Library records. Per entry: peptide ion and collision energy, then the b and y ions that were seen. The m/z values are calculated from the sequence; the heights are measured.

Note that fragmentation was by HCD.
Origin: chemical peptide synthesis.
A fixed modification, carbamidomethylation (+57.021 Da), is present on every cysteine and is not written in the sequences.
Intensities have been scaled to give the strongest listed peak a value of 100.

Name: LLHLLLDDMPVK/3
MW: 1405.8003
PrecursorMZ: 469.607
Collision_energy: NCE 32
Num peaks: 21
147.113 48 y_1
172.121 10 y_3 2+
227.175 10 b_2
246.181 4 y_2
343.234 100 y_3
364.234 98 b_3
409.210 8 y_7 2+
467.274 15 b_8 2+
474.274 40 y_4
477.318 92 b_4
522.294 2 y_9 2+
581.320 2 b_10 2+
589.301 36 y_5
590.402 55 b_5
647.365 6 y_11 2+
703.487 8 b_6
704.328 59 y_6
817.412 26 y_7
818.513 8 b_7
933.540 7 b_8
1161.634 6 b_10

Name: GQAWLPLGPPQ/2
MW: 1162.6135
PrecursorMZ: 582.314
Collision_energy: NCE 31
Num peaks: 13
147.076 2 y_1
186.087 54 b_2
244.129 30 y_2
257.124 54 b_3
341.182 90 y_3
398.203 94 y_4
443.204 22 b_4
556.288 12 b_5
608.340 100 y_6
721.424 45 y_7
766.425 2 b_7
823.446 12 b_8
920.499 2 b_9

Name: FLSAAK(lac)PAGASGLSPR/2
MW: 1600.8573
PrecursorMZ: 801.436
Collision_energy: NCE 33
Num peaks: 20
175.119 6 y_1
261.160 5 b_2
272.172 2 y_2
348.192 4 b_3
359.204 2 y_3
419.229 3 b_4
456.749 3 y_10 2+
490.266 3 b_5
529.309 2 y_5
556.807 3 y_11 2+
616.341 4 y_6
687.378 1 y_7
690.382 2 b_6
744.400 5 y_8
815.437 4 y_9
912.490 100 y_10
1112.606 11 y_11
1183.643 10 y_12
1254.680 3 y_13
1341.712 8 y_14

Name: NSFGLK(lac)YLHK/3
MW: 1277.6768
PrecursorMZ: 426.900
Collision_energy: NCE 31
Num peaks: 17
147.113 38 y_1
202.082 26 b_2
280.663 4 y_4 2+
284.172 43 y_2
349.151 3 b_3
380.721 41 y_5 2+
397.256 12 y_3
437.263 10 y_6 2+
465.774 100 y_7 2+
498.263 3 b_8 2+
539.308 15 y_8 2+
560.319 37 y_4
582.824 7 y_9 2+
719.372 3 b_6
760.435 52 y_5
873.519 6 y_6
930.541 25 y_7